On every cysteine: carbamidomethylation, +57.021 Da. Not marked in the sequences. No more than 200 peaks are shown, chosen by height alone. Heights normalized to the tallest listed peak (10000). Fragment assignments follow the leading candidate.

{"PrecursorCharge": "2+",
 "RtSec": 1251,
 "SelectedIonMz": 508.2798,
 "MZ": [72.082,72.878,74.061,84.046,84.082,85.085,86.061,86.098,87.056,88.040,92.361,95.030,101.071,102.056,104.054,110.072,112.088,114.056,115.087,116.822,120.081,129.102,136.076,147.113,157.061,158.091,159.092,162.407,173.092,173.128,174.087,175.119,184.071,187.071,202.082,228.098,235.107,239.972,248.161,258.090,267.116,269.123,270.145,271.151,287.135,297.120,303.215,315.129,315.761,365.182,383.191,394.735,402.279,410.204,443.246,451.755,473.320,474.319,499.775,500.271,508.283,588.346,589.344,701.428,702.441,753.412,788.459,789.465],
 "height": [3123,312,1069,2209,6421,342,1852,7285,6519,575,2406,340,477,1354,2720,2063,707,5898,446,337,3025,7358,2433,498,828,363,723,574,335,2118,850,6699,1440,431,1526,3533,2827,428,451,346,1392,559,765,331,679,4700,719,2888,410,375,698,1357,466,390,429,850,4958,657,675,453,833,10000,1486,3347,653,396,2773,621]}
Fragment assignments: y1 = 175.119; y2 = 303.215; y3 = 402.279; y4 = 473.320; y5 = 588.346; y6 = 701.428; y7 = 788.459; y7++ = 394.735; y8++ = 451.755; b1 = 114.056; b2 = 228.098; b3 = 315.129; y1-NH3 = 158.091; y8-NH3++ = 443.246; b3-H2O = 297.120; b4-H2O = 410.204; a1 = 86.061; a3 = 287.135; prec-NH3++ = 499.775; prec++ = 508.283; internal NS-CO = 174.087; internal NS-H2O = 184.071; internal DA = 187.071; internal NS = 202.082; imm. V = 72.082; imm. K-NH3 = 84.082; imm. L/I = 86.098; imm. N = 87.056; imm. D = 88.040; imm. R-NH3 = 112.088; imm. K-NH3 13C = 85.085; y4 13C = 474.319; y5 13C = 589.344; y7 13C = 789.465
Putative IDs:
* [+42.0106]-ANSIDAVKR, very high
Molecular formula: C42H74N14O15
Calculated monoisotopic mass: 1014.5458 Da
Precursor mass error: -0.7 ppm
Matched intensity: 67%
Bonds covered: 8 of 8
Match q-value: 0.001
Protein: Tropomyosin alpha-1 chain (LOC106605468, A0A1S3RWL3)
Measured neutral mass: 1014.545 Da

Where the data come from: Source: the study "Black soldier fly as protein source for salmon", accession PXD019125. Organism of origin: Salmo salar. Skin mucus soluble protein (20 µg in PBS, pH 8 with ammonium bicarbonate) digested with trypsin overnight; nanoLC (Ultimate 3000) coupled to Q Exactive LC-MS/MS; MaxQuant label-free (MaxLFQ) quantification against salmon proteome. The sample: material: skin mucus; time: 7 weeks of feeding. The proteins were cleaved with trypsin. Run on Q Exactive, fragmented with HCD.